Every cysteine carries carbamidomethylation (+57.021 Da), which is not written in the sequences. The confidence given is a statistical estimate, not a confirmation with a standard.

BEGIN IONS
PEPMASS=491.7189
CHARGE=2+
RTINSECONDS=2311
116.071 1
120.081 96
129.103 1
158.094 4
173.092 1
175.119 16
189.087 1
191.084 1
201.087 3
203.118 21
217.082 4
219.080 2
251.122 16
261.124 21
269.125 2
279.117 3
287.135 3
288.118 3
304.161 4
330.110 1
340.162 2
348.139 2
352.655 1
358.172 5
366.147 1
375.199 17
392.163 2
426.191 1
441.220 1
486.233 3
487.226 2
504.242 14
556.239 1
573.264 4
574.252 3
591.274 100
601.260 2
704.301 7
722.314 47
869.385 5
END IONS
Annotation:
591.274	y5
120.081	F immonium
722.314	y6
261.124	b2
375.199	y3
175.119	y1
251.122	int FM-CO
504.242	y4
704.301	y6-H2O
869.385	y7
358.172	y3-NH3
158.094	y1-NH3
217.082	int SE
304.161	y2
573.264	y5-H2O
486.233	y4-H2O
287.135	y2-NH3
574.252	y5-NH3
288.118	int SEA
201.087	int EA
279.117	int FM
219.080	int MS
392.163	b3
348.139	int FMS-H2O
426.191	y7-H2O++
189.087	int SE-CO
173.092	int EA-CO
366.147	int FMS
352.655	y6-H2O++
191.084	int MS-CO
Best candidate: [Acetyl]-AFMSEAER, near certain
Precursor mass error: +0.7 ppm; Organism: Homo sapiens

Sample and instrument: The biological source of the sample is Homo sapiens. The fragmentation method was HCD.